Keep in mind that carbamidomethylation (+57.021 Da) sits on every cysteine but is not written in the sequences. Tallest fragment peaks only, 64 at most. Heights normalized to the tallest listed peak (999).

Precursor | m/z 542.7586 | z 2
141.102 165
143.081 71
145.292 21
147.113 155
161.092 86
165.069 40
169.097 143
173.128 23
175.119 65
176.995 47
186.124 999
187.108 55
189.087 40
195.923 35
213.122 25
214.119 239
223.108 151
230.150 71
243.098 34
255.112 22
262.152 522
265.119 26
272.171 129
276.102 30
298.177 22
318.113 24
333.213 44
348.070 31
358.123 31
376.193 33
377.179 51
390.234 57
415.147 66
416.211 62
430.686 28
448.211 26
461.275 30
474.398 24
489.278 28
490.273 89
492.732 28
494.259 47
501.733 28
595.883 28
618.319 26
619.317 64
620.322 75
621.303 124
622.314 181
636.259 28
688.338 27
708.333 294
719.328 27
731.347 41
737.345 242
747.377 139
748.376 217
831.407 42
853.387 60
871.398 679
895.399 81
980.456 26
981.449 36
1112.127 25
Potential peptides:
1) NVYSCAGSVK | near certain, 99%
Modified residues: only the fixed ones; Matched intensity: 46%; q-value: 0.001; Observed mass: 1083.503 Da; Residues the ladder does not order: N1-V2, S8-V9
Assignments: y1 147.113, y3 333.213, y4 390.234, y5 461.275, y6 621.303, y7 708.333, y8 871.398, b2 214.119, b3 377.179, y8-H2O 853.387, a2 186.124, int SV-H2O 169.097, int SV 187.108

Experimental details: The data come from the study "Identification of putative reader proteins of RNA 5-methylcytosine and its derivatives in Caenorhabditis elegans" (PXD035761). The sample derives from Caenorhabditis elegans. Experimental condition: material: whole worm lysate, RNA bait pulldown; time: gravid adult; medium: NGM plates with E. coli HB101. Protease for the digest: trypsin. The instrument was Q Exactive. The software merged each recognised isotope cluster into one peak at charge 1.